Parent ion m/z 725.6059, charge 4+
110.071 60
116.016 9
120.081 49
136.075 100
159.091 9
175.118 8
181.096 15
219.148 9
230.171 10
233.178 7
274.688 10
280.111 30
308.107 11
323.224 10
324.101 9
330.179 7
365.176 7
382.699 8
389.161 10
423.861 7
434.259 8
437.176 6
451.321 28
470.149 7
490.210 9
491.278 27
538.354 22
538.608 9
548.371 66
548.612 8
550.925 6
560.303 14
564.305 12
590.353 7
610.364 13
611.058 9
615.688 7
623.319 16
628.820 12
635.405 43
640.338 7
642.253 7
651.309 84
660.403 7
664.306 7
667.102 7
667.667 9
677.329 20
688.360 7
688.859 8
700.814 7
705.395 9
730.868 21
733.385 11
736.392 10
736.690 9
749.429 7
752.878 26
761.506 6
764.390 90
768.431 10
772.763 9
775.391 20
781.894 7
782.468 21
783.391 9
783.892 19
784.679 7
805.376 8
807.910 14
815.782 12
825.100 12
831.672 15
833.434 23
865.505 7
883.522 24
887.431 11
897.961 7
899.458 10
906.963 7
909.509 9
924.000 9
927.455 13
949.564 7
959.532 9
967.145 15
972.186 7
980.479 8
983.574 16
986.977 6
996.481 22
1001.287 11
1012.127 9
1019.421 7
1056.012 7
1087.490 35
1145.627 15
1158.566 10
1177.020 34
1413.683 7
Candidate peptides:
  (+304.21)-GEC(+57.02)LYC(+57.02)FVTLC(+57.02)DGHTFSPK(+304.21) [secure]
Molecular formula: C116[13C]14H197N27[15N]4O37S3
Calculated monoisotopic mass: 2898.4000 Da
Error: -1.9 ppm
Matched intensity: 54%
Backbone bonds with an ion: 13 of 18
Organism: Homo sapiens
Residues the ladder does not order: G1-E2, L10-H14
Fragment ions: immonium Y (136.075); b4 (764.390); b3 (651.309); y2 (548.371); immonium H (110.071); immonium F (120.081); y3 (635.405); b6 (1087.490); int C(+57.02)F-CO (280.111); y1 (451.321); b2 (491.278); y5 (883.522); y12++ (833.434); y4 (782.468); y11-NH3++ (775.391); y11++ (783.892); a3 (623.319); prec+++ (967.145); b5 (927.455); y10++ (733.385); int C(+57.02)F (308.107); a4 (736.392); a5 (899.458); y2++ (274.688); int YC(+57.02) (324.101); y13++ (906.963); y5-H2O (865.505); y13-H2O++ (897.961); y14++ (986.977)

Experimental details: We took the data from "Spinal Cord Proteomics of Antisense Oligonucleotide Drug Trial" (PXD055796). Taxon: Homo sapiens. Post-mortem spinal cord tissue from C9orf72 ALS patients treated with the antisense oligonucleotide BIIB078, untreated C9orf72 ALS cases and controls was profiled by global proteomics to assess target engagement and proteome changes. Samples were TMT-multiplexed in two batches, each fractionated offline by high-pH reversed-phase chromatography. Recorded for this sample: run type: fraction series; material: spinal cord tissue; extract: high-pH reversed-phase peptide fraction; fraction: 05. The proteins underwent trypsin digestion. MS instrument: Orbitrap Astral | fragmentation: HCD.